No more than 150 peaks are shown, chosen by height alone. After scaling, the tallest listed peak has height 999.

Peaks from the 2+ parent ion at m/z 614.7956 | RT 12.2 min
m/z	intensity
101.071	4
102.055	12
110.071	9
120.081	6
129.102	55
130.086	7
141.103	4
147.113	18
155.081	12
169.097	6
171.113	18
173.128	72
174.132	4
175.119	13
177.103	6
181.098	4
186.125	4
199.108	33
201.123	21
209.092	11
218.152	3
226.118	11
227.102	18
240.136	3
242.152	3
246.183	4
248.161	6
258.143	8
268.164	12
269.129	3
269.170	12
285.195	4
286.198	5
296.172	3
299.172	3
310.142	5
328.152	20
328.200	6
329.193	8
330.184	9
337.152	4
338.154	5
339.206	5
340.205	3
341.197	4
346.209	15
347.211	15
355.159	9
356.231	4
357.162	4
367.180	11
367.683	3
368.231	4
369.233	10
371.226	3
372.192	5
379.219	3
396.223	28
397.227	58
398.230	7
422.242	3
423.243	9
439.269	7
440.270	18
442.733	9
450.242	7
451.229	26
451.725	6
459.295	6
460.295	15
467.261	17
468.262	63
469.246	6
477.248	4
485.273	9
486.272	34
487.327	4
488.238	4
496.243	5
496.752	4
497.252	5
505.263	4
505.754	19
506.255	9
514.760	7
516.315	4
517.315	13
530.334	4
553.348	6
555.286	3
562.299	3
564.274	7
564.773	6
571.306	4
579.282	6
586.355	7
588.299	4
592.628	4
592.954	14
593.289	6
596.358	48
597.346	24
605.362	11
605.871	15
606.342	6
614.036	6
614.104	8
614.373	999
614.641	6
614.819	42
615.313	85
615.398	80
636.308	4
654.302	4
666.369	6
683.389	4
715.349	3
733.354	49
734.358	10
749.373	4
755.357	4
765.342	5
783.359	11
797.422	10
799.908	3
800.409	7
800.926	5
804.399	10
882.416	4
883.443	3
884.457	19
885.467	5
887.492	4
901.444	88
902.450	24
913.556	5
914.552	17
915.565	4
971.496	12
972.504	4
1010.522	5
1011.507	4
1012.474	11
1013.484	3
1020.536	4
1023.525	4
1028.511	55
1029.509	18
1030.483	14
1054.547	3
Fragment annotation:
mz,ion
147.113,y1
248.161,y2
505.263,y4
636.308,y5
733.354,y6
367.180,y6++
804.399,y7
901.444,y8
451.229,y8++
1030.483,y9
564.274,y10++
199.108,b2
328.152,b3
496.243,b5
593.289,b6
129.102,y1-H2O
130.086,y1-NH3
488.238,y4-NH3
715.349,y6-H2O
883.443,y8-H2O
1012.474,y9-H2O
181.098,b2-H2O
310.142,b3-H2O
171.113,a2
357.162,internal-PMQ
101.071,imm Q
102.055,imm E
367.683,y6++ 13C
564.773,y10++ 13C
734.358,y6 13C
902.450,y8 13C
1013.484,y9-H2O 13C
Best candidate: TPEPAPMQETK
Match probability: 99%
Molecular formula: C52H85N13O19S | Calculated monoisotopic mass: 1227.5805 Da | Bonds covered: 9 of 10 | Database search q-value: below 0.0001 | Source protein: Siroheme decarboxylase (Amuc_0542, B2UP10) | Species: Akkermansia muciniphila

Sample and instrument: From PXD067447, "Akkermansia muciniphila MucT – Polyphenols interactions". The specimen is from Akkermansia muciniphila ATCC BAA-835. Peptides were produced with trypsin as the protease. Note that the data were acquired on Orbitrap Exploris 480 with HCD fragmentation.